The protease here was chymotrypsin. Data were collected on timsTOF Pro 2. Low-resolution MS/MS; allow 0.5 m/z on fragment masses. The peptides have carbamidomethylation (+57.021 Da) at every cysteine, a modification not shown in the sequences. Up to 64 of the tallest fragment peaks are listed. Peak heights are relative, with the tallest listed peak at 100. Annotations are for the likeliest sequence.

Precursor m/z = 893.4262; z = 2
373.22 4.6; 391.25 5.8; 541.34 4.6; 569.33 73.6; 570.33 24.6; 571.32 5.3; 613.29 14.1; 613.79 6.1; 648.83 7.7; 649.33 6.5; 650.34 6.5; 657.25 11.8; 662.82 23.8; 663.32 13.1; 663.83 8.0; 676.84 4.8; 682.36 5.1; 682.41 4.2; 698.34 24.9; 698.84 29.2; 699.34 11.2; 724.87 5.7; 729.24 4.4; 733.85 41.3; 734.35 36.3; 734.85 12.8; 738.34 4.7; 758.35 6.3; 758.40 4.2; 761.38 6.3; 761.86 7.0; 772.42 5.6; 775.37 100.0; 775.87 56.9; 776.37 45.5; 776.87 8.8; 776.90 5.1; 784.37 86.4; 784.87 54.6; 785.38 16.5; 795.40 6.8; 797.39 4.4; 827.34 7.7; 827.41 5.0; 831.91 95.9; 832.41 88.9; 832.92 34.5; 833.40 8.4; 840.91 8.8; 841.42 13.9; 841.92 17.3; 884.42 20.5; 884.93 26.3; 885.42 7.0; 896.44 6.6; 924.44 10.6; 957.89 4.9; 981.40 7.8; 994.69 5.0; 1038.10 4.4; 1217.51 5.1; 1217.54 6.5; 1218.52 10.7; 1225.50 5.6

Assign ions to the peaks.
391.25  y4
1217.54  y12
569.33  b5
795.40  b7
924.44  b8
981.40  b9
1225.50  b11
613.29  b11++
662.82  b12++
733.85  b14++
784.37  b15++
840.91  b16++
649.33  b6-NH3
541.34  a5
896.44  a8
884.42  precursor-H2O++
570.33  b5 13C

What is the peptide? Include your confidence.
RTDPVPEEGEDVAATIS 0.99

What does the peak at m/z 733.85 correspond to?
The peak at m/z 733.85 is assigned to b14++, which represents the first 14 residues (RTDPVPEEGEDVAA), charge 2+.

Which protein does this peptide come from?
Tumor protein D52 (TPD52, P55327), residues 50 to 66.

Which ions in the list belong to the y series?
y4 and y12.

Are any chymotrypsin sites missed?
There are none.